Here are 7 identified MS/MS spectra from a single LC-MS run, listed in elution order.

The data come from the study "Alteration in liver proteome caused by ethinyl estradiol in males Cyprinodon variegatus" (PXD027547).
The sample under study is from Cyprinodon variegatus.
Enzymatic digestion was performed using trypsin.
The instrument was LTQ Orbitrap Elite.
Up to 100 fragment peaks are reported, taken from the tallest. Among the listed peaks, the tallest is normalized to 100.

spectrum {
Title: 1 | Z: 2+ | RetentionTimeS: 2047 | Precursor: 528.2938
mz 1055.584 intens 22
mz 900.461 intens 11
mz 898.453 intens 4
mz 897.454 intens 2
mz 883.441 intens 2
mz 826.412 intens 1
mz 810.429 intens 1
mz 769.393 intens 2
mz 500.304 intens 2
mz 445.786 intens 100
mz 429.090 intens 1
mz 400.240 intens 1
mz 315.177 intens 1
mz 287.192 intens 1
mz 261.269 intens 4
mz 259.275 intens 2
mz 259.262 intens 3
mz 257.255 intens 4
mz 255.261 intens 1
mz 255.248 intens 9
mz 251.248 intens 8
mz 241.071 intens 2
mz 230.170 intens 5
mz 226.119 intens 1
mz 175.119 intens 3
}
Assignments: {"175.12": "y1+", "769.39": "y8+", "287.19": "b1+", "810.43": "b7+", "1055.58": "parent+", "230.17": "intact tag"}
Top candidate: [TMT6plex]-GPSGPQGAR [fairly confident]
Modified residues: a TMT 6/10/11-plex tag on the N-terminus | Intensity explained: 18% | Bond coverage: 3 of 8 | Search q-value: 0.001 | Stretches of unproven order: P2-G7

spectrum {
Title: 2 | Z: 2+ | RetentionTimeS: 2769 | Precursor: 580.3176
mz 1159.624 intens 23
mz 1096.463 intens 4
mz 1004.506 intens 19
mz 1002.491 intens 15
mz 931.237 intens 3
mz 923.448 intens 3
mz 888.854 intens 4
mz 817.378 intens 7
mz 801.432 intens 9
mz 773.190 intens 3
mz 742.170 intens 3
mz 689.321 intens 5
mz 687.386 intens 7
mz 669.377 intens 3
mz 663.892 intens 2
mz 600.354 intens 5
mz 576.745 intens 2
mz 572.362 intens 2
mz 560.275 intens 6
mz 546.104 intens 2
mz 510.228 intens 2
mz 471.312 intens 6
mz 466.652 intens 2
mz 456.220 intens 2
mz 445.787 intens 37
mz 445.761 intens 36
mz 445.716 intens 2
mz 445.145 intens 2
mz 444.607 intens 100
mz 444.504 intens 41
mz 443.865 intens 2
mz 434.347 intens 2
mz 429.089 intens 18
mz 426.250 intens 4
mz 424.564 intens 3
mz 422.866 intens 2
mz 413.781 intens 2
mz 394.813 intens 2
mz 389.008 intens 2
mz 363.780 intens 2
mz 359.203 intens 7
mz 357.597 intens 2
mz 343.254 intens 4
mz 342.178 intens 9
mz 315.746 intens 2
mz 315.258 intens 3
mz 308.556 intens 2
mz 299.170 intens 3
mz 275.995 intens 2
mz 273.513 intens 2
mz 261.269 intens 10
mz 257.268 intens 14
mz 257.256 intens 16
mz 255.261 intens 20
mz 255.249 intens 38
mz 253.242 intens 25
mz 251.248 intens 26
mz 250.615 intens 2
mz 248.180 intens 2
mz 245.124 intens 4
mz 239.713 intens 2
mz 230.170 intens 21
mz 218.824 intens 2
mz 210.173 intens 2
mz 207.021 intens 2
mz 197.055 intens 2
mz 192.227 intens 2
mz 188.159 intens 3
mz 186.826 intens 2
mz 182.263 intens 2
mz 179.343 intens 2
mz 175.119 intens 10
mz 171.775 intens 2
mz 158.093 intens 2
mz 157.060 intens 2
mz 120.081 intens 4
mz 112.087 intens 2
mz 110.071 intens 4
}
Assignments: {"175.12": "y1+", "359.20": "y3+", "560.28": "y5+", "689.32": "y6+", "817.38": "y7+", "343.25": "b1+", "471.31": "b2+", "600.35": "b3+", "687.39": "b4+", "801.43": "b5+", "158.09": "y1-NH3+", "245.12": "y2-NH3+", "342.18": "y3-NH3+", "456.22": "y4-NH3+", "669.38": "b4-H2O+", "315.26": "a1+", "572.36": "a3+", "1159.62": "parent+", "112.09": "Imm-R-NH3", "230.17": "intact tag"}
Top candidate: [TMT6plex]-LQESNPSR [fairly confident]
Modified residues: a TMT 6/10/11-plex tag on the N-terminus | Intensity explained: 21% | Bond coverage: 6 of 7 | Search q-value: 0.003 | Protein match: Translationally-controlled tumor protein homolog (A0A3Q2D464) | Stretches of unproven order: P6-S7

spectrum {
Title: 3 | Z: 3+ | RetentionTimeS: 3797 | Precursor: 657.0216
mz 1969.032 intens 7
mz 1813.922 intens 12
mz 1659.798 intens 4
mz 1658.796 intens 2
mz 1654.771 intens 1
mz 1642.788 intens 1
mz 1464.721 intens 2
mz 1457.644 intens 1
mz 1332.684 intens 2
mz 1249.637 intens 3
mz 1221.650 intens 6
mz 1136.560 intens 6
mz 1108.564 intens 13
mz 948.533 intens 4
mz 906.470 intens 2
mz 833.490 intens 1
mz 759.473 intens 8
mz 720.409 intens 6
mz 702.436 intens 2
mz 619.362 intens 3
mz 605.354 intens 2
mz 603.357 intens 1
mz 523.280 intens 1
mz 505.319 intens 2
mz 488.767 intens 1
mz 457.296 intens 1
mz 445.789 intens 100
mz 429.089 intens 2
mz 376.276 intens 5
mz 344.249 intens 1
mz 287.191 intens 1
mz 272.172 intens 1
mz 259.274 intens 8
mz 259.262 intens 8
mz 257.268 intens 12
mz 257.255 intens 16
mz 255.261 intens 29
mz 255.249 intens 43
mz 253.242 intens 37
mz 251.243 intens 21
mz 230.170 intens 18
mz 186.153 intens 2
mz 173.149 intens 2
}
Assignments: {"376.28": "y1+", "505.32": "y2+", "619.36": "y3+", "720.41": "y4+", "833.49": "y5+", "287.19": "b1+", "759.47": "b3+", "488.77": "b5++", "1136.56": "b6+", "1249.64": "b7+", "1464.72": "b9+", "1332.68": "b8-H2O+", "1108.56": "a6+", "1221.65": "a7+", "1969.03": "parent+", "230.17": "intact tag"}
Top candidate: [TMT6plex]-GK[TMT6plex]DGC[Carbamidomethyl]C[Carbamidomethyl]LTNEK[TMT6plex] [fairly confident]
Modified residues: a TMT 6/10/11-plex tag on the N-terminus, a TMT 6/10/11-plex tag on K2, carbamidomethylation on C5, carbamidomethylation on C6 and a TMT 6/10/11-plex tag on K11 | Intensity explained: 22% | Bond coverage: 8 of 10 | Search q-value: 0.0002 | Protein match: Xanthine dehydrogenase/oxidase (A0A3Q2CXN6) | Stretches of unproven order: K2-D3, G4-C5

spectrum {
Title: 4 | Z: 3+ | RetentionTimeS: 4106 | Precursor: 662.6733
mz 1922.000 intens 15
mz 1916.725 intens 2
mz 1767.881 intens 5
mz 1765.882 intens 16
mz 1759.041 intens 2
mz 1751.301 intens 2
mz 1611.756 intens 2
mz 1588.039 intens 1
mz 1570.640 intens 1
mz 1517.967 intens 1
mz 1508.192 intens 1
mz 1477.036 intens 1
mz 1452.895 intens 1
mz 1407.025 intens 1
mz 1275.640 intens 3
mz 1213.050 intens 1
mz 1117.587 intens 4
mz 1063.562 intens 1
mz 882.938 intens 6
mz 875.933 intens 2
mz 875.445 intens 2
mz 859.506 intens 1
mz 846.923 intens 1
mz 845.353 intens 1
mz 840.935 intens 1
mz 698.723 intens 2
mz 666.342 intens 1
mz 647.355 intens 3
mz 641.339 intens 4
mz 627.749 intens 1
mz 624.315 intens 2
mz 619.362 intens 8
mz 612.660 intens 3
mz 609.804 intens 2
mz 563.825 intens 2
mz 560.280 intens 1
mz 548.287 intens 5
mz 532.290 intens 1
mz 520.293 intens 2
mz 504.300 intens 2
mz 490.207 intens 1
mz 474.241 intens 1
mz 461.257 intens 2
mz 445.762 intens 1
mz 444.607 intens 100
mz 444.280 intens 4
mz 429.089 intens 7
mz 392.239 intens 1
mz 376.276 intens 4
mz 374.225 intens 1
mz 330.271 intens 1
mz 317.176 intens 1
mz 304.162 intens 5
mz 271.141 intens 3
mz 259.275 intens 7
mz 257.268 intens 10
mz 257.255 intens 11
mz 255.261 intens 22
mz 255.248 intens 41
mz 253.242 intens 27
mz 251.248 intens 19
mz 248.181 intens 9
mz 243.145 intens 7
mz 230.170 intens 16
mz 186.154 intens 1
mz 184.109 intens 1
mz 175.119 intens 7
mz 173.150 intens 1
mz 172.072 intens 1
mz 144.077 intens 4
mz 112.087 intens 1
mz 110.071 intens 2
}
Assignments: {"175.12": "y1+", "304.16": "y2+", "1063.56": "y6+", "532.29": "y6++", "374.23": "b2+", "461.26": "b3+", "548.29": "b4+", "647.36": "b5+", "520.29": "a4+", "619.36": "a5+", "641.34": "parent-CH4SO+++", "112.09": "Imm-R-NH3", "230.17": "intact tag"}
Top candidate: [TMT6plex]-GSSSVM[Oxidation]ESWK[TMT6plex]EER [fairly confident]
Modified residues: a TMT 6/10/11-plex tag on the N-terminus, oxidation on M6 and a TMT 6/10/11-plex tag on K10 | Intensity explained: 13% | Bond coverage: 7 of 12 | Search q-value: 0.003 | Protein match: GTP cyclohydrolase 1 (A0A3Q2DTT9) | Stretches of unproven order: G1-S2, M6-E7, S8-E11

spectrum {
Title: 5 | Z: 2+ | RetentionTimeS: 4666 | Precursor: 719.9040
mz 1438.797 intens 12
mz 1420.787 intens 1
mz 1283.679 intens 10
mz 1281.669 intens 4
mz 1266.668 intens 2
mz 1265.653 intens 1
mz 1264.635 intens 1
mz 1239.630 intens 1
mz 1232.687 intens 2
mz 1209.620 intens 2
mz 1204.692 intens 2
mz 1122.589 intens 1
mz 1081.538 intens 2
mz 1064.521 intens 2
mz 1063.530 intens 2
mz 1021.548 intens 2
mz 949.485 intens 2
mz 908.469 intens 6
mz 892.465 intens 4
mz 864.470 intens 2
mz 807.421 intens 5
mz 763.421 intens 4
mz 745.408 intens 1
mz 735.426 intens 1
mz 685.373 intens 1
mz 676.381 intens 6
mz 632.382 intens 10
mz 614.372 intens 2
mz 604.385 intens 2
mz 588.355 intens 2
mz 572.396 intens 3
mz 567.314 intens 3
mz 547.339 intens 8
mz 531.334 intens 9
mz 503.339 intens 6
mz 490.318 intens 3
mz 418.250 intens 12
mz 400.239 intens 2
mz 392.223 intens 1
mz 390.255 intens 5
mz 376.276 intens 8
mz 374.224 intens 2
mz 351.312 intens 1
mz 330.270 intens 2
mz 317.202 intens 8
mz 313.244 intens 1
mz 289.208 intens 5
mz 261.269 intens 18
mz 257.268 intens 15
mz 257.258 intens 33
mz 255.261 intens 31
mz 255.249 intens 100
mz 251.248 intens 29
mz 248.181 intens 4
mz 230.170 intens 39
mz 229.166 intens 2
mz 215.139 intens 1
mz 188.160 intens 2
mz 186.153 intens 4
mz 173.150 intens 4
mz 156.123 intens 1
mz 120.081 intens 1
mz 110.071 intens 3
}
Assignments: {"376.28": "y1+", "490.32": "y2+", "547.34": "y3+", "676.38": "y4+", "807.42": "y5+", "908.47": "y6+", "1021.55": "y7+", "317.20": "b1+", "418.25": "b2+", "531.33": "b3+", "632.38": "b4+", "763.42": "b5+", "892.47": "b6+", "949.49": "b7+", "1063.53": "b8+", "400.24": "b2-H2O+", "614.37": "b4-H2O+", "745.41": "b5-H2O+", "289.21": "a1+", "390.26": "a2+", "503.34": "a3+", "604.39": "a4+", "735.43": "a5+", "864.47": "a6+", "1438.80": "parent+", "230.17": "intact tag"}
Top candidate: [TMT6plex]-STLTMEGNK[TMT6plex] [confident]
Modified residues: a TMT 6/10/11-plex tag on the N-terminus and a TMT 6/10/11-plex tag on K9 | Intensity explained: 36% | Bond coverage: 8 of 8 | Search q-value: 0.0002 | Protein match: Cellular retinoic acid-binding protein 1 (A0A3Q2DP56) | Stretches of unproven order: none

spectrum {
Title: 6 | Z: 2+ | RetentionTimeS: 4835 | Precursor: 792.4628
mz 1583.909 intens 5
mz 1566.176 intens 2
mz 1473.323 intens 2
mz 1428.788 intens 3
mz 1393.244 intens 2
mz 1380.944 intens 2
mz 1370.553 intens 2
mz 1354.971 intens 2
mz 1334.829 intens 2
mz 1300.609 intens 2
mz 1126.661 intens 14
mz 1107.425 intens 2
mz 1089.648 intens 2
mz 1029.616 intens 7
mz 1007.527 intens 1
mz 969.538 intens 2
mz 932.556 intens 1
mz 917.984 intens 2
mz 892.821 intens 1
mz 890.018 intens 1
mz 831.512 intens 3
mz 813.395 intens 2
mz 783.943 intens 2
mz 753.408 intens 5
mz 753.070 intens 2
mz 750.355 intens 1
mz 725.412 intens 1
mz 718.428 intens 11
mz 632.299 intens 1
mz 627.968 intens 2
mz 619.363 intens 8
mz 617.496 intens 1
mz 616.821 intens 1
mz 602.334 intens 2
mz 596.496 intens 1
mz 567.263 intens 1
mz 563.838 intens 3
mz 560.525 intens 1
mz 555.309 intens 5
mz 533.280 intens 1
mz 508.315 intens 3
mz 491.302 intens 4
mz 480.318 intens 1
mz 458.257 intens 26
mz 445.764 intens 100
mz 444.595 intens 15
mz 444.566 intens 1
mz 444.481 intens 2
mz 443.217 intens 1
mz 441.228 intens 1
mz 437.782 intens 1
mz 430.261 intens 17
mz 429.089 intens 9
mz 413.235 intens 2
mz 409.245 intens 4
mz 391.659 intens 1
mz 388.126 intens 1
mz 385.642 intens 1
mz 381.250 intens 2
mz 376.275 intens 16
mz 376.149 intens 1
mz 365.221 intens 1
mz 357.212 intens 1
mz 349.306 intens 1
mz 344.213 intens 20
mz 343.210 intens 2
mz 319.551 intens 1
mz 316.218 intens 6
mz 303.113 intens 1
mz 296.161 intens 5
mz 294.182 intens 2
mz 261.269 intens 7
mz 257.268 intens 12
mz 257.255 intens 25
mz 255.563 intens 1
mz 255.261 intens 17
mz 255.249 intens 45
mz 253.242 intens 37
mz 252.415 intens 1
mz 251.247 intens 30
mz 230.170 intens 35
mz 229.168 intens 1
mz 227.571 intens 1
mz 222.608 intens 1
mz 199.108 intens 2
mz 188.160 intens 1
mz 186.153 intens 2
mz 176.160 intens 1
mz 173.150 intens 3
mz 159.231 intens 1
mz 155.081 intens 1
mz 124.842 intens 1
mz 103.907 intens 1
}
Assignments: {"376.28": "y1+", "491.30": "y2+", "619.36": "y3+", "718.43": "y4+", "831.51": "y5+", "932.56": "y6+", "1029.62": "y7+", "1126.66": "y8+", "563.84": "y8++", "344.21": "b1+", "458.26": "b2+", "555.31": "b3+", "753.41": "b5+", "602.33": "y3-NH3+", "441.23": "b2-NH3+", "316.22": "a1+", "430.26": "a2+", "725.41": "a5+", "783.94": "parent-NH3++", "1583.91": "parent+", "296.16": "internal PPT", "409.25": "internal PPTI", "508.32": "internal PPTIV", "230.17": "intact tag"}
Top candidate: [TMT6plex]-NNPPTIVQDK[TMT6plex] [confident]
Modified residues: a TMT 6/10/11-plex tag on the N-terminus and a TMT 6/10/11-plex tag on K10 | Intensity explained: 35% | Bond coverage: 9 of 9 | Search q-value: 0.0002 | Protein match: Target of myb1 like 2 membrane trafficking protein (A0A3Q2DHW0) | Stretches of unproven order: none

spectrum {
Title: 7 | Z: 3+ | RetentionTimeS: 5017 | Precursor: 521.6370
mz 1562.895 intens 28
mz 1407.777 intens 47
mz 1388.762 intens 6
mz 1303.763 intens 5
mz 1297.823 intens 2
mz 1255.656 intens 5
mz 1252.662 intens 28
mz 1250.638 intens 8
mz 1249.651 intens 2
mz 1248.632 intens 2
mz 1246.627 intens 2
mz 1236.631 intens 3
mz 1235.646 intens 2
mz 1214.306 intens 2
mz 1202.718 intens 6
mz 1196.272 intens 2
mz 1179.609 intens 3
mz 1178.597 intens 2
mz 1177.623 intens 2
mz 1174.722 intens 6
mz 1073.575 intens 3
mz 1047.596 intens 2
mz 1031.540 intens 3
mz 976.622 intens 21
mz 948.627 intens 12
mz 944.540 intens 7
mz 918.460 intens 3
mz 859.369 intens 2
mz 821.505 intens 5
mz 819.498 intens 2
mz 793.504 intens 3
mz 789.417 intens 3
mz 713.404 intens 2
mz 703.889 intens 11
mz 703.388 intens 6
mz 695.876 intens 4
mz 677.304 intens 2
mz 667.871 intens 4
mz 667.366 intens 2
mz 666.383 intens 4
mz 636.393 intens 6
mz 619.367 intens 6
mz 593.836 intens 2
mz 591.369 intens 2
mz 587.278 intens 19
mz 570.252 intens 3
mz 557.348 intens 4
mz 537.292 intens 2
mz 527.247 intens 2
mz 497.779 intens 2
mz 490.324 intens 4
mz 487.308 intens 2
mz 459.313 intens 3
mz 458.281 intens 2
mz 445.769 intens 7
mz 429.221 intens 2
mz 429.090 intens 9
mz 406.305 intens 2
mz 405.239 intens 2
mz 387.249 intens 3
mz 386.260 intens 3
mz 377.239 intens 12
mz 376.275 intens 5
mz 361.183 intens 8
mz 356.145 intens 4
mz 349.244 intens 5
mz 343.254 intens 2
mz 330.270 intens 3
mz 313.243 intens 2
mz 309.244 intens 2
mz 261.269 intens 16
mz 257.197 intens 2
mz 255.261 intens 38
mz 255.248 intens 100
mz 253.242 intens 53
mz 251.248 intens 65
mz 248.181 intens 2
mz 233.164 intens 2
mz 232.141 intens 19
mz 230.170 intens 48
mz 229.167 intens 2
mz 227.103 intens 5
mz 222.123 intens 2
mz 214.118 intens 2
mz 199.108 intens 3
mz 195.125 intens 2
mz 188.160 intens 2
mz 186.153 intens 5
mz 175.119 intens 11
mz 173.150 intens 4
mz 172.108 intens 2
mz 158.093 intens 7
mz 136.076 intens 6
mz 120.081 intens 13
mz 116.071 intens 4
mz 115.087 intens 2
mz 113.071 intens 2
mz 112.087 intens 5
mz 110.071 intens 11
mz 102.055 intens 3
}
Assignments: {"175.12": "y1+", "232.14": "y2+", "361.18": "y3+", "587.28": "y5+", "944.54": "y6+", "1073.58": "y7+", "537.29": "y7++", "593.84": "y8++", "377.24": "b1+", "490.32": "b2+", "619.37": "b3+", "976.62": "b4+", "1202.72": "b6+", "666.38": "b7++", "158.09": "y1-NH3+", "570.25": "y5-NH3+", "349.24": "a1+", "591.37": "a3+", "948.63": "a4+", "1174.72": "a6+", "1562.90": "parent+", "102.06": "Imm-E", "112.09": "Imm-R-NH3", "120.08": "Imm-F", "230.17": "intact tag"}
Top candidate: [TMT6plex]-FLEK[TMT6plex]PEEGR [confident]
Modified residues: a TMT 6/10/11-plex tag on the N-terminus and a TMT 6/10/11-plex tag on K4 | Intensity explained: 31% | Bond coverage: 7 of 8 | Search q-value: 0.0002 | Protein match: Glucuronokinase with putative uridyl pyrophosphorylase (A0A3Q2CA97) | Stretches of unproven order: P5-E6